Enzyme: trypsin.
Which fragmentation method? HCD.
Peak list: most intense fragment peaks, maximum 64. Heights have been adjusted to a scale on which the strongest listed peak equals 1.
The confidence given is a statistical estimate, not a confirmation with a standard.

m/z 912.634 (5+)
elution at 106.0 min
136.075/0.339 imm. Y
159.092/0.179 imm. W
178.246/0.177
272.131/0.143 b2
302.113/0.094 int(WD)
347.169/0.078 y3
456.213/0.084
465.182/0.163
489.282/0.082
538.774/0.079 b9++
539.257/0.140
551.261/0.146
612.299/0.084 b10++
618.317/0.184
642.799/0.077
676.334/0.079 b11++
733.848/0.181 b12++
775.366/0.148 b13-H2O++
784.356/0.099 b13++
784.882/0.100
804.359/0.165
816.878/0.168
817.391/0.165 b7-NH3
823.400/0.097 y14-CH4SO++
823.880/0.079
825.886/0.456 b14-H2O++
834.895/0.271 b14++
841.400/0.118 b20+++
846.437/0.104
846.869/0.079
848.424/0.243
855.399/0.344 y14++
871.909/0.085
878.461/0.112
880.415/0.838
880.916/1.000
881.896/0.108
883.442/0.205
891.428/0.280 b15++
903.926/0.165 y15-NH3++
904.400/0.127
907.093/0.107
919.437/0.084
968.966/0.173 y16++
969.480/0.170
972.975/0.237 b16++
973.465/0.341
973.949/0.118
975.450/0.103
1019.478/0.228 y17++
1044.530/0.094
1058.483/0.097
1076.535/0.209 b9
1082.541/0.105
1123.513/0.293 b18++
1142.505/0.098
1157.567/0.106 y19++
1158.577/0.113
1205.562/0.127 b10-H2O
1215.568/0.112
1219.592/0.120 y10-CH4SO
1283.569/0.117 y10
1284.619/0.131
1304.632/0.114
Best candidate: RDPQSHLNQFQDTTIYWDYLTLNPESIHQITYM(+15.99)FGDR
Match probability: 90%
Modified residues: oxidation on M33 | Matched intensity: 44% | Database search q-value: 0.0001 | Residues whose order the peaks leave open: R1-D2, P3-Q9, W17-D18, Y19-L20, L22-N23, P24-I27, H28-F34, G35-R37